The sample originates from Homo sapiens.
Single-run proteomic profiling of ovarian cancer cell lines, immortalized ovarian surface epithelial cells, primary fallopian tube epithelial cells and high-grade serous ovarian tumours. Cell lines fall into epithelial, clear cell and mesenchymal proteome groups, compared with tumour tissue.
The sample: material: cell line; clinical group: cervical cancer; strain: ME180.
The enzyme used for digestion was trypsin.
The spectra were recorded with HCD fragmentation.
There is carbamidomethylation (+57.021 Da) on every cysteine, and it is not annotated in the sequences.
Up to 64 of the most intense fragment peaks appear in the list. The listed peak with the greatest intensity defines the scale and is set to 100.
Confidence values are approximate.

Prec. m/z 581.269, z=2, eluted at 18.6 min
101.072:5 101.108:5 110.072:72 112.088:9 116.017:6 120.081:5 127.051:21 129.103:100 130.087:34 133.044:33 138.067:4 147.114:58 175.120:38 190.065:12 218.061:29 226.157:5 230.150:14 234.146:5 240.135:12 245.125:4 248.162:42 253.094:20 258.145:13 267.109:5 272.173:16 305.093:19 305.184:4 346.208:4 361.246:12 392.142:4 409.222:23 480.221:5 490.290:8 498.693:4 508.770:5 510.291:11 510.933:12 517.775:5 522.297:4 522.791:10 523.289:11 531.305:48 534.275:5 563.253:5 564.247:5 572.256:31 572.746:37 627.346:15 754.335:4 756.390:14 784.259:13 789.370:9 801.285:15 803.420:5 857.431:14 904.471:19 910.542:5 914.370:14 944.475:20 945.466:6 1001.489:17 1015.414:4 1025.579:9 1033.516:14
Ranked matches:
1. CGSTEHEITK 99%
Modified residues: only the fixed ones
Molecular formula: C46H76N14O19S
Backbone bonds with an ion: 9 of 9
Neutral mass: 1160.523 Da
Peak identities:
imm. K: 101.108
imm. H: 110.072
y1-H2O: 129.103
y1-NH3: 130.087
a1: 133.044
y1: 147.114
a2: 190.065
b2: 218.061
y2-H2O: 230.150
y2: 248.162
EH internal: 267.109
b3: 305.093
y3: 361.246
b7-H2O^2: 392.142
y4: 490.290
parent-H2O^2: 572.256
parent-NH3^2: 572.746
y5: 627.346
y6: 756.390
b7: 801.285
y7: 857.431
b8: 914.370
y8: 944.475
y9: 1001.489
b9: 1015.414